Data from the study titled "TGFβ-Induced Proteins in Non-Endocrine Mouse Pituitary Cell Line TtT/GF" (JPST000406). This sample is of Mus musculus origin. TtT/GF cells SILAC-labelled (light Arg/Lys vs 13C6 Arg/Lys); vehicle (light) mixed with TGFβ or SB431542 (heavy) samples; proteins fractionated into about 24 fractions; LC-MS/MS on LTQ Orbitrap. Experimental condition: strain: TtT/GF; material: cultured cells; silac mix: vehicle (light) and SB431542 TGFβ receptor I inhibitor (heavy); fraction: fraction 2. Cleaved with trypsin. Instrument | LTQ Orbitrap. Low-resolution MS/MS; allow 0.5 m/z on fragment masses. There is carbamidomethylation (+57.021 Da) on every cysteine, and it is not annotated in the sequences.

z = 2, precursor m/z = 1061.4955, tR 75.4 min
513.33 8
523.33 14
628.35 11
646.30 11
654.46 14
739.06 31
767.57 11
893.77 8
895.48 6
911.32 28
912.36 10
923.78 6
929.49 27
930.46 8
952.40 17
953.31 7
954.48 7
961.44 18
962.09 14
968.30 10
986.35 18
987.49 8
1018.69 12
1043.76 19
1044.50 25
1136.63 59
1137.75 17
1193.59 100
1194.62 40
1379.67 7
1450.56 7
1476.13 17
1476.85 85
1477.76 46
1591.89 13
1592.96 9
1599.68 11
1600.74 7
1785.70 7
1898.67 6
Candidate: EATNDDPWGPSGQLMGEIAK(+6.02) (very high, 99%)
Modified residues: a heavy SILAC label on K20
Formula: C84[13C]6H138N24O33S
Calculated monoisotopic mass: 2120.9780 Da
Precursor mass error: -0.7 ppm
Bond coverage: 13 of 19
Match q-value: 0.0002
Protein: Clathrin interactor 1 (Clint1, Q99KN9)
Precursor neutral mass: 2120.976 Da
Peak labels: 513.33 = b5-H2O; 523.33 = y5; 628.35 = b6-H2O; 646.30 = b6; 654.46 = y6; 739.06 = y14²⁺; 767.57 = y7; 895.48 = y8; 911.32 = b8-H2O or y17²⁺; 929.49 = b8; 930.46 = b8 isotope; 952.40 = y9; 953.31 = y9 isotope; 961.44 = y18²⁺; 968.30 = b9-H2O; 986.35 = b9; 987.49 = b9 isotope; 1136.63 = y11; 1137.75 = y11 isotope; 1193.59 = y12; 1194.62 = y12 isotope; 1379.67 = y13; 1450.56 = b14-H2O; 1476.85 = y14; 1477.76 = y14 isotope; 1591.89 = y15; 1592.96 = y15 isotope; 1599.68 = b15; 1600.74 = b15 isotope; 1785.70 = b17; 1898.67 = b18